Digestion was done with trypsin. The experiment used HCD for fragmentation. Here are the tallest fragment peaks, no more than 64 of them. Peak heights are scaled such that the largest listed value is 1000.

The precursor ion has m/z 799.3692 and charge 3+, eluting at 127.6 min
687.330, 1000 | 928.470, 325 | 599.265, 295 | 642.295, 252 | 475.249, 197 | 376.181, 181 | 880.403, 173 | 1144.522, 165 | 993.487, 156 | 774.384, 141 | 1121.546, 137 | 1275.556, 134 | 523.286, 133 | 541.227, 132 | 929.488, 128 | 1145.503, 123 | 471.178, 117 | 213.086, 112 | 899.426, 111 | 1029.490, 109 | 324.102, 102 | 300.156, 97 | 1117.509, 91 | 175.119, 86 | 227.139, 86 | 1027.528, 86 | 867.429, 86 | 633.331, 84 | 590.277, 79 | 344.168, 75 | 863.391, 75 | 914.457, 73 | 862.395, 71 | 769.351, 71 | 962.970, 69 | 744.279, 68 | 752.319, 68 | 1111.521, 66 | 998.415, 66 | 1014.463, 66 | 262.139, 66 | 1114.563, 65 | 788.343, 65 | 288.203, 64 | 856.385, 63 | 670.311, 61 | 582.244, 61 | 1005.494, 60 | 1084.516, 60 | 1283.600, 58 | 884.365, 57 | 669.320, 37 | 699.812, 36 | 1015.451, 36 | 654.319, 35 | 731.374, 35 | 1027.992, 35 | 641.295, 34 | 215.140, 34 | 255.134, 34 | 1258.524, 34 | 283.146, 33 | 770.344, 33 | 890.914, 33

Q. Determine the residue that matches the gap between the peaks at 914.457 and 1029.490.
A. Gap 115.033: aspartate (D), residue mass 115.027.

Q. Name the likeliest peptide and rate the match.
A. KFYC(+57.02)PPSLQMDDNLPDVNDK (confident, 99%)

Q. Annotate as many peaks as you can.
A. 213.086 PD internal | 262.139 y2 | 324.102 YC(+57.02) internal | 344.168 y6(2+) | 376.181 y3 | 475.249 y4 | 523.286 PPSLQ internal | 541.227 PDVND internal | 582.244 b4-17 | 590.277 y5 | 599.265 b4 | 669.320 y6-18 | 670.311 y6-17 | 687.330 y6 | 862.395 b7-18 | 863.391 b7-18 iso1 | 880.403 b7 | 890.914 y16-17(2+) | 899.426 y16(2+) | 914.457 y8 | 993.487 b8 | 1029.490 y9 | 1121.546 b9 | 1144.522 y10 | 1258.524 y11-17 | 1275.556 y11